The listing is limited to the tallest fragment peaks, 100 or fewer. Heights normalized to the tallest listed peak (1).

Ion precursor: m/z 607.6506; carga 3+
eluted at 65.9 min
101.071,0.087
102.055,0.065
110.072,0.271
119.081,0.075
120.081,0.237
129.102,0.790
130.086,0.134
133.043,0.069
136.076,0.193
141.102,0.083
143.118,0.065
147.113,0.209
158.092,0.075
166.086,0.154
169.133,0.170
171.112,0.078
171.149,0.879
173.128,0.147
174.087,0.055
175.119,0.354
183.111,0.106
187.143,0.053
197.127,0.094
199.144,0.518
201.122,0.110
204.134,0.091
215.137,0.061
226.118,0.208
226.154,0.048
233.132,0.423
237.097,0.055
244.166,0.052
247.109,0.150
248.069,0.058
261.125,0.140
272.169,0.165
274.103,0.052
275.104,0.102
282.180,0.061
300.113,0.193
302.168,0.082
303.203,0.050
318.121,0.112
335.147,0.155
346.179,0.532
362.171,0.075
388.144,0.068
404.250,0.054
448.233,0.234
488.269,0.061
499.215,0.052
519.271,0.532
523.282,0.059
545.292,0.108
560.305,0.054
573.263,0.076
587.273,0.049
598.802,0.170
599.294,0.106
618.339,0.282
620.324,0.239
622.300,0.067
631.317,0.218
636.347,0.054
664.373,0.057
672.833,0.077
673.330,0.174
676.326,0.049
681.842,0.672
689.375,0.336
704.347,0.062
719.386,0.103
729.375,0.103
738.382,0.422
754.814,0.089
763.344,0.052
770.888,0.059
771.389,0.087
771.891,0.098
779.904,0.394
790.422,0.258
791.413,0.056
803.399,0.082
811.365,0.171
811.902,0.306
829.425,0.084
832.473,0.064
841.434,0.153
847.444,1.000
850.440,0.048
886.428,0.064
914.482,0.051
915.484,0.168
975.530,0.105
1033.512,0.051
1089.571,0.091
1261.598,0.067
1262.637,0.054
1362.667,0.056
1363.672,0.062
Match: VVM(ox)ITGDNKGTAVAIC(cam)R - 0.99
PTMs: oxidation on M3 and carbamidomethylation on C16
Molecular formula: C75H133N23O25S2
Explained intensity: 60%
Backbone bonds with an ion: 14 of 16
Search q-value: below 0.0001
Source protein: Sarcoplasmic/endoplasmic reticulum calcium ATPase 3 (Atp2a3, Q64518)
Position in protein: 621-637
Precursor neutral mass: 1819.930 Da
Fragment annotation:
imm(C(cam)) 133.043
internal AV-CO 143.118
y(1)-NH3 158.092
internal AV 171.112
a(2) 171.149
y(1) 175.119
internal IT-CO 187.143
internal IT-H2O 197.127
b(2) 199.144
internal IT 215.137
internal M(ox)I-CO 233.132
internal VM(ox) 247.109
internal M(ox)I 261.125
internal TGD 274.103
b(3)-CH4SO 282.180
y(2)-NH3 318.121
y(2) 335.147
b(3) 346.179
internal M(ox)IT 362.171
internal TGDN 388.144
y(3) 448.233
y(9)²⁺ 488.269
y(4) 519.271
y(10)²⁺ 545.292
b(5) 560.305
y(5) 618.339
y(12)²⁺ 631.317
y(13)-H2O²⁺ 672.833
y(13)-NH3²⁺ 673.330
y(13)²⁺ 681.842
y(6) 689.375
y(14)-H2O²⁺ 729.375
y(14)²⁺ 738.382
y(15)-CH4SO²⁺ 779.904
y(7) 790.422
y(15)-NH3²⁺ 803.399
y(15)²⁺ 811.902
y(8)-H2O 829.425
y(8) 847.444
y(9) 975.530
y(10) 1089.571
y(13) 1362.667
y(13) 13C 1363.672

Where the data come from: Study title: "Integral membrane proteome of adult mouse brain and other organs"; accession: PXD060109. The sample derives from Mus musculus. Conditions of this sample: genotype: wild type; material: spleen; extract: integral membrane fraction (carbonate-extracted); time: adult. Proteolysis: trypsin.